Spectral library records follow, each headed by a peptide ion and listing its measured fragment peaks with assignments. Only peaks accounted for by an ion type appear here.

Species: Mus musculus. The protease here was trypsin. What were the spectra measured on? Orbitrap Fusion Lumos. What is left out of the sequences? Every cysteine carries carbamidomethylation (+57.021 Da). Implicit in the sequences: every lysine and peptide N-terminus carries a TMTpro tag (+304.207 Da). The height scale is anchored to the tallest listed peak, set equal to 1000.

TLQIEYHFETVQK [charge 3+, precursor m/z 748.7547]
{451.320, 1000} y1
{305.214, 694} tag ion
{110.071, 583} imm(H)
{889.531, 565} b5
{647.403, 489} b3
{562.352, 471} y2-NH3
{120.081, 367} imm(F)
{136.075, 356} imm(Y)
{1052.594, 356} b6
{1336.716, 236} b8
{760.488, 235} b4
{406.262, 205} b1
{519.346, 190} b2
{579.378, 174} y2
{595.330, 154} b7²⁺
Estimated confidence: 99%